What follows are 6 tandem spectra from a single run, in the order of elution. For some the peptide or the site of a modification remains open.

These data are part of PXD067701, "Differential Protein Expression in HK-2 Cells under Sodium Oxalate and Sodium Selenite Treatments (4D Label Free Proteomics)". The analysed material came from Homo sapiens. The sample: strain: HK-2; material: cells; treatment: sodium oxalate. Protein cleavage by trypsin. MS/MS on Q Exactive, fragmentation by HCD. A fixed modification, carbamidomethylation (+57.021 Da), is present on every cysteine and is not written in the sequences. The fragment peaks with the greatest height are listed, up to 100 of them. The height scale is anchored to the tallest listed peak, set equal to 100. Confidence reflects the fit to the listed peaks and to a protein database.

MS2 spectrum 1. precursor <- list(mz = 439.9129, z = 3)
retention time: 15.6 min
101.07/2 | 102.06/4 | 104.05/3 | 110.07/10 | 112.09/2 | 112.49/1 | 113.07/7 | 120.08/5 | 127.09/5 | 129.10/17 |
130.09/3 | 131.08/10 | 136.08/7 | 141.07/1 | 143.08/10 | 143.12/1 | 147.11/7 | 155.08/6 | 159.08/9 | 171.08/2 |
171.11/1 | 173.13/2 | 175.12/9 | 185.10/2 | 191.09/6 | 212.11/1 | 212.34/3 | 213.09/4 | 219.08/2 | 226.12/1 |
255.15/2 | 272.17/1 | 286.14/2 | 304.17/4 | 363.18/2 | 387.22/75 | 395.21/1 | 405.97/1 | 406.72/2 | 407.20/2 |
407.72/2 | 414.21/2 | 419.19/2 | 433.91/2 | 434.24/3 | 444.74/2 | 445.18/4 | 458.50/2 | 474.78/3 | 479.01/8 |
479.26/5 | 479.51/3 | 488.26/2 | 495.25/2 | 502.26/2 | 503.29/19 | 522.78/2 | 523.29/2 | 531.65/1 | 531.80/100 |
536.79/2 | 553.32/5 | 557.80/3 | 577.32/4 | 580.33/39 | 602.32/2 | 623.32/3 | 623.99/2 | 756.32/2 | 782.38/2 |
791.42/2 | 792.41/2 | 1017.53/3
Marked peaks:
531.80 → y11(2+)
387.22 → y12(3+)
580.33 → y12(2+)
503.29 → y10(2+)
131.08 → a2
175.12 → y1
159.08 → b2
155.08 → int PG
127.09 → int PG-CO
553.32 → y5
474.78 → y9(2+)
434.24 → prec-H2O(3+) M+1
433.91 → prec-H2O(3+)
112.09 → imm(R-NH3)
523.29 → y11-NH3(2+)
255.15 → y2-NH3
272.17 → y2
212.11 → int PGG
141.07 → b2-H2O
Best candidate: GTPGGGGPR[Dimethyl]PPSPR (strong)
Precursor mass error: +16.6 ppm | Explained intensity: 62% | Organism: Homo sapiens | Precursor neutral mass: 1316.717 Da

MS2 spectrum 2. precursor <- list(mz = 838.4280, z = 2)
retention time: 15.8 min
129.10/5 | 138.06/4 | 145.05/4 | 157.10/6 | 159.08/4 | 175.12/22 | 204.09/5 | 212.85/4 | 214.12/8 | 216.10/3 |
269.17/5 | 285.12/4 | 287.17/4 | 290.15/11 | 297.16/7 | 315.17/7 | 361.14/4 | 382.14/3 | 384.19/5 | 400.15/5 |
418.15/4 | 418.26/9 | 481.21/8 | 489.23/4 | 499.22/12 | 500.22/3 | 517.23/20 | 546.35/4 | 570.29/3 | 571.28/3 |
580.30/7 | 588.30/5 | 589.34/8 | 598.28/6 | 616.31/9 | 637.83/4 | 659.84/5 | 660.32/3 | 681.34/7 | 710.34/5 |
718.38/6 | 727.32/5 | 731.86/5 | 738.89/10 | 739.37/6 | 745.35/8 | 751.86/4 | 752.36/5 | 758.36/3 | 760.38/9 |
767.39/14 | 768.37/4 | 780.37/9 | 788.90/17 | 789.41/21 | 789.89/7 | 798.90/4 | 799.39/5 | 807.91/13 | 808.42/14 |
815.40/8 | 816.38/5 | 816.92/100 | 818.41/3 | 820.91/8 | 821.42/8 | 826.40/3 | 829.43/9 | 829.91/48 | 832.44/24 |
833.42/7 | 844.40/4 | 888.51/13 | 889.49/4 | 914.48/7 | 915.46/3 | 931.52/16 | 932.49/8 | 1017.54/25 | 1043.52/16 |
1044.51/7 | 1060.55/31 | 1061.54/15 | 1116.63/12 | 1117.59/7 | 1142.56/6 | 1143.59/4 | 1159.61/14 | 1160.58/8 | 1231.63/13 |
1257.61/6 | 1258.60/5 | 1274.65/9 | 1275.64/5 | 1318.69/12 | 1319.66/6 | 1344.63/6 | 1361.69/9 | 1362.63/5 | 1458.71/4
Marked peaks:
829.91 → prec-NH3(2+)
1060.55 → y8
832.44 → y6
175.12 → y1
517.23 → b6
788.90 → y14(2+)
1043.52 → y8-NH3
931.52 → y7
1159.61 → y9
499.22 → b6-H2O
290.15 → y2
1274.65 → y10
829.43 → prec-H2O(2+)
760.38 → y13(2+)
1361.69 → y11
780.37 → y14-NH3(2+)
616.31 → b7
214.12 → b3
745.35 → b8
589.34 → y4
815.40 → y6-NH3
297.16 → b4-H2O
681.34 → y11(2+)
914.48 → y7-NH3
315.17 → b4
580.30 → y9(2+)
1257.61 → y10-NH3
598.28 → b7-H2O
1142.56 → y9-NH3
157.10 → b2
718.38 → y5
1344.63 → y11-NH3
731.86 → y12(2+)
1258.60 → b12
384.19 → b5-H2O
129.10 → a2
752.36 → y13-NH3(2+) M+1
588.30 → a7
727.32 → b8-H2O
751.86 → y13-NH3(2+)
287.17 → a4
159.08 → int GT
361.14 → int GTSD
844.40 → b9
637.83 → y10(2+)
826.40 → b9-H2O
216.10 → int GGT
Best candidate: VGGTSDVEVNEK[Carbamyl]KDR (weak); VGGTSDVEVNEKK[Carbamyl]DR (very weak)
Too few site-determining ions to place the modification firmly.
Organism: Homo sapiens | Precursor neutral mass: 1674.841 Da

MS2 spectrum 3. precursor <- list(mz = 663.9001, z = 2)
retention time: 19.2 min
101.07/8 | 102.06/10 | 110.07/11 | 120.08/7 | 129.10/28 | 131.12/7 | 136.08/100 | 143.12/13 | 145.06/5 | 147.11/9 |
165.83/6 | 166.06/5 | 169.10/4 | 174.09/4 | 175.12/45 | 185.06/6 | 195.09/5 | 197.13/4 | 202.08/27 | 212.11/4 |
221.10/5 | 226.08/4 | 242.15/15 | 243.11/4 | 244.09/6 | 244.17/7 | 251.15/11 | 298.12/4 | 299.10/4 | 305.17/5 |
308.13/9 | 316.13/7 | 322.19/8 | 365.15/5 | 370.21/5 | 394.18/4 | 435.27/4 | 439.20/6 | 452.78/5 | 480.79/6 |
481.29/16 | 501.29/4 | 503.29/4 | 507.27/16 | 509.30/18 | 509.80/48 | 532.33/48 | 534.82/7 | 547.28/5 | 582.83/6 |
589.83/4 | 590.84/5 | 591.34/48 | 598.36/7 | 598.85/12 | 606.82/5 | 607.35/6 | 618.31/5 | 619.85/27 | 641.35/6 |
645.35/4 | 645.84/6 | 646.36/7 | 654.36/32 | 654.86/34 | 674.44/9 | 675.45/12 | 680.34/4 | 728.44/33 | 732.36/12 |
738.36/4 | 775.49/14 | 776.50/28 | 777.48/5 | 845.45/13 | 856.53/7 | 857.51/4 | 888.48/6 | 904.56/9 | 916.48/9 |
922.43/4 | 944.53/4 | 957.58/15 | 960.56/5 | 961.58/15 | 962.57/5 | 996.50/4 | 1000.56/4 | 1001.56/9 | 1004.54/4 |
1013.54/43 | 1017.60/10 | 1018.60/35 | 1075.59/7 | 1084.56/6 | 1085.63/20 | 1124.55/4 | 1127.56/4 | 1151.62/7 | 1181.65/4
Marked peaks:
175.12 → y1
728.44 → y6
1085.63 → y9
242.15 → b2
957.58 → y8
598.85 → y10-NH3(2+)
102.06 → imm(E)
101.07 → imm(Q)
598.36 → y10-H2O(2+)
856.53 → y7
534.82 → y9-NH3(2+)
607.35 → y10(2+)
370.21 → b3
Best candidate: IQQTKPLTLER (moderate)
Precursor neutral mass: 1325.786 Da

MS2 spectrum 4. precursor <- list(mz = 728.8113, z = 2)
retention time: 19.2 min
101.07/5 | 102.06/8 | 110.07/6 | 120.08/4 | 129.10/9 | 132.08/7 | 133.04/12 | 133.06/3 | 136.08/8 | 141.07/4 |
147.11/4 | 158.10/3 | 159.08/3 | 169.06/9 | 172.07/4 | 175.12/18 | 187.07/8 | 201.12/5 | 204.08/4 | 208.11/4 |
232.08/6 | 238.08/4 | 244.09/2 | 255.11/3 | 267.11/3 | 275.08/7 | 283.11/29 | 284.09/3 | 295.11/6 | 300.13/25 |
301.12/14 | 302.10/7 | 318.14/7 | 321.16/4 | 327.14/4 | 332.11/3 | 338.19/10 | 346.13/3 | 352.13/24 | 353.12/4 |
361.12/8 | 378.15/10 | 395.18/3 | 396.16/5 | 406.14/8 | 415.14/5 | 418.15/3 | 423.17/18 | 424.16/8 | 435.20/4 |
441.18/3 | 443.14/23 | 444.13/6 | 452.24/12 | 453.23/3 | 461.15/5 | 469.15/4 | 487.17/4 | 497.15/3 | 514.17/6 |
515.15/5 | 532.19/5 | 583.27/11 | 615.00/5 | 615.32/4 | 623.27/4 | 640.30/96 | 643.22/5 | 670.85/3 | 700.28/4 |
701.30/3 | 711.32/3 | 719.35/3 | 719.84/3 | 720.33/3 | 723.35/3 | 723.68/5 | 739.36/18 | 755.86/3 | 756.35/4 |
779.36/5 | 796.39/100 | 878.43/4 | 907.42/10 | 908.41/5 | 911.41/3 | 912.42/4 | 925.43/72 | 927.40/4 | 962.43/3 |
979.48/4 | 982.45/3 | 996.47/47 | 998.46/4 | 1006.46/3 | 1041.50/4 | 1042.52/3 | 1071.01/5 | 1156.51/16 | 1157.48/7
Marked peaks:
796.39 → y7
640.30 → y5
925.43 → y8
996.47 → y9
283.11 → b3-H2O
443.14 → b4-H2O
739.36 → y6
175.12 → y1
1156.51 → y10
301.12 → b3
452.24 → y3
583.27 → y4
338.19 → y2
907.42 → y8-H2O
169.06 → b2-H2O
187.07 → b2
136.08 → imm(Y)
361.12 → int CAE
102.06 → a1
275.08 → int NC
908.41 → y8-NH3
532.19 → b5
461.15 → b4
779.36 → y7-NH3
643.22 → b6-H2O
623.27 → y5-NH3
172.07 → int GN
321.16 → y2-NH3
435.20 → y3-NH3
332.11 → int GNC
158.10 → y1-NH3
159.08 → a2
284.09 → b3-NH3
Best candidate: EGNCAEGVGMNYR (very strong)
Precursor mass error: +14.4 ppm | Explained intensity: 62% | Organism: Bos taurus | Precursor neutral mass: 1455.608 Da

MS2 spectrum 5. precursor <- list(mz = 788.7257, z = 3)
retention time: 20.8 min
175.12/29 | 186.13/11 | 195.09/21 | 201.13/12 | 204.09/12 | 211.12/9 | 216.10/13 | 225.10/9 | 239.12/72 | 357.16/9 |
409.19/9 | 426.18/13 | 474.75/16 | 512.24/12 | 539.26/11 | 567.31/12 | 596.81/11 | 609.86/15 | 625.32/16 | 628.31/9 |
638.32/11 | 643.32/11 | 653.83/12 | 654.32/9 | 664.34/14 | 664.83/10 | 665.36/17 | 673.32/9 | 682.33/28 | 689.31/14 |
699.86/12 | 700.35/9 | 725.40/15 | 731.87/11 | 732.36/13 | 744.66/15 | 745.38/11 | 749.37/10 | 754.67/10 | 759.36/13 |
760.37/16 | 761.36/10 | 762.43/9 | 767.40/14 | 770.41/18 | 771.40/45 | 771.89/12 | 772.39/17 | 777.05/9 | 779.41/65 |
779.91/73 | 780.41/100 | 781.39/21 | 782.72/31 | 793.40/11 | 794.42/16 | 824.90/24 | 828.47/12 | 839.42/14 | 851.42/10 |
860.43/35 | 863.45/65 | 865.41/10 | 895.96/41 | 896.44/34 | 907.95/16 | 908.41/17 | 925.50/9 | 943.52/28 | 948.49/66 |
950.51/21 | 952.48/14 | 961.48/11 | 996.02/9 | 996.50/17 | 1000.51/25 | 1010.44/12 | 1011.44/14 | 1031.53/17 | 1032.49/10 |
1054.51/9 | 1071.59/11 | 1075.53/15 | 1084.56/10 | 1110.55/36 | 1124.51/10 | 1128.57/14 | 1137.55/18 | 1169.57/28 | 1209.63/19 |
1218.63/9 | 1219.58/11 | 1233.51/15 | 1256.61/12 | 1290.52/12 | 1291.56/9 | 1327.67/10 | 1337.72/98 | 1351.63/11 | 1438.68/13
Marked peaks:
863.45 → y8
895.96 → y17(2+)
1110.55 → y10-H2O
860.43 → y16(2+)
782.72 → prec-H2O(3+)
175.12 → y1
1000.51 → y9
824.90 → y15(2+)
781.39 → y14(2+)
1031.53 → y20(2+)
772.39 → y14-H2O(2+)
1128.57 → y10
664.34 → y12(2+)
952.48 → y18(2+)
216.10 → b2
699.86 → y13(2+)
1256.61 → y11
638.32 → y6
961.48 → b20-H2O(2+)
1219.58 → b13-NH3
851.42 → y16-H2O(2+)
749.37 → y7-NH3
1327.67 → y12
996.02 → y19(2+)
628.31 → b7-NH3
Best candidate: QSSASLAASYAAQQHPQAAASYR (very strong)
Precursor mass error: +12.6 ppm | Explained intensity: 26% | Organism: Homo sapiens | Precursor neutral mass: 2363.155 Da

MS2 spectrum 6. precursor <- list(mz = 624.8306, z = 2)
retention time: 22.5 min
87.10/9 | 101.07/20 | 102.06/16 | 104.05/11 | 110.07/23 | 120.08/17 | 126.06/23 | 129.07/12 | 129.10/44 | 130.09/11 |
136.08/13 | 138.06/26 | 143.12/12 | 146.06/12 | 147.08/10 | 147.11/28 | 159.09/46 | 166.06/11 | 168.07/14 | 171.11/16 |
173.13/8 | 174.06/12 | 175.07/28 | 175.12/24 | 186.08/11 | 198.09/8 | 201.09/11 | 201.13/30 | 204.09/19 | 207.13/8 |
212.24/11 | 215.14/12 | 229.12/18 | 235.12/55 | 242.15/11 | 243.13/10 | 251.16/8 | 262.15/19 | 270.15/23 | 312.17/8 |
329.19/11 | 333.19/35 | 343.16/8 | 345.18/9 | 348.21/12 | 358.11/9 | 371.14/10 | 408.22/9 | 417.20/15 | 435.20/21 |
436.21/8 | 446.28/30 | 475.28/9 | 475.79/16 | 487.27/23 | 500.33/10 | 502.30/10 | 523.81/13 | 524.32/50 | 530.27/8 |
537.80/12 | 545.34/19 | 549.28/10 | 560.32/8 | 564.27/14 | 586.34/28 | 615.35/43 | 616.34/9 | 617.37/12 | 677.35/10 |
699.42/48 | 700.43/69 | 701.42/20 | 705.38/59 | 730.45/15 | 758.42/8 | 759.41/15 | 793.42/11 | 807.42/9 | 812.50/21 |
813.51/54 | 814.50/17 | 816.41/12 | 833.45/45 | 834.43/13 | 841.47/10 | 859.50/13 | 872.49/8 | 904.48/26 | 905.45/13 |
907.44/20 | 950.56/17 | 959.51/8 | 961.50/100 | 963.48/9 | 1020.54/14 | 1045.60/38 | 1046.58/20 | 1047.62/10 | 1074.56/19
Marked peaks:
961.50 → y9
705.38 → y6
833.45 → y7
333.19 → y3
446.28 → y4
175.07 → b2
904.48 → y8
175.12 → y1
270.15 → b3-H2O
101.07 → imm(Q)
262.15 → y2
545.34 → y5
816.41 → y7-NH3
537.80 → y10(2+)
242.15 → int LGA
147.08 → a2
345.18 → b4
408.22 → y7-H2O(2+)
Best candidate: SSLGAQCVIASR (very strong)
Precursor mass error: +13.9 ppm | Explained intensity: 26% | Organism: Homo sapiens | Precursor neutral mass: 1247.647 Da